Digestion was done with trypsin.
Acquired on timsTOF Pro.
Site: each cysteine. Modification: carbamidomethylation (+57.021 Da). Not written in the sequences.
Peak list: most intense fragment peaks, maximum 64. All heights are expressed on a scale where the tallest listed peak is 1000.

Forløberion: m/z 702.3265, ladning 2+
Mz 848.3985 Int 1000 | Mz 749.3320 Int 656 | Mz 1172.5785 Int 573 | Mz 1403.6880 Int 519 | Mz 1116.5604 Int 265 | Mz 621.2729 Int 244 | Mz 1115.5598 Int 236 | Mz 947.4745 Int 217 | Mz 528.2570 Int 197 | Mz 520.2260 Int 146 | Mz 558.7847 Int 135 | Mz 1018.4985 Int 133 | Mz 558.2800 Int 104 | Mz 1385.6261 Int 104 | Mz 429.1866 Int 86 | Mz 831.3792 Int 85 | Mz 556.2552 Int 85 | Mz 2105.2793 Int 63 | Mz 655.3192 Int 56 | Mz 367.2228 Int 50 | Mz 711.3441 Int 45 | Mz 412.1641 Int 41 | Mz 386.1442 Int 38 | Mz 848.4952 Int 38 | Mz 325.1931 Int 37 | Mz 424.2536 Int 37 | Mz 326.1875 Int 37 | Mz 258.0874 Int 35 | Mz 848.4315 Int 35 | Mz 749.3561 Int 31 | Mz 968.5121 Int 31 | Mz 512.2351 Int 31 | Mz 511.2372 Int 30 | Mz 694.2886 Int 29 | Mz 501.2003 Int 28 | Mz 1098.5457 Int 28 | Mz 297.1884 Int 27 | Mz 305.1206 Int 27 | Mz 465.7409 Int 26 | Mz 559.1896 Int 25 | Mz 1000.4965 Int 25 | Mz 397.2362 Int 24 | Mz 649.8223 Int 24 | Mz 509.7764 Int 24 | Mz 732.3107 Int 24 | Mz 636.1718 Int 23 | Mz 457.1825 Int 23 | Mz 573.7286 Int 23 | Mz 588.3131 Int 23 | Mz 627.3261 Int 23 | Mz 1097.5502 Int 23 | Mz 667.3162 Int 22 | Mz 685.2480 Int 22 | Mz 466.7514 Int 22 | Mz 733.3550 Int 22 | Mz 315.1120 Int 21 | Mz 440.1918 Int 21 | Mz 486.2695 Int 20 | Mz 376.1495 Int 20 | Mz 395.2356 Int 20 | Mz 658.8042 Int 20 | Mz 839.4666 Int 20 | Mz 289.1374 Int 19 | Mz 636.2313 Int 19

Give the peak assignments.
520.2260 y4; 621.2729 y5; 749.3320 y6; 848.3985 y7; 947.4745 y8; 1018.4985 y9; 1115.5598 y10; 558.2800 y10^2; 1172.5785 y11; 386.1442 b4; 457.1825 b5; 556.2552 b6; 655.3192 b7; 732.3107 y6-17; 831.3792 y7-17; 1000.4965 y9-18; 1097.5502 y10-18; 429.1866 a5; 528.2570 a6; 627.3261 a7; 315.1120 CGP internal; 558.7847 y10^2 iso1; 1098.5457 y10-18 iso1; 1116.5604 y10 iso1

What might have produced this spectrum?
ACGPAVVQTCNAR (near certain, 99%)

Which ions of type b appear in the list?
b4, b5, b6 and b7.

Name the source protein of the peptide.
Uncharacterized protein (A0A8D0CRC2, Sander lucioperca), residues 323 to 335; number of other genes with the same peptide: 1.

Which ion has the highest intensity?
The ion observed at m/z 848.3985 is y7. It represents the last 7 residues (VQTCNAR), charge 1+.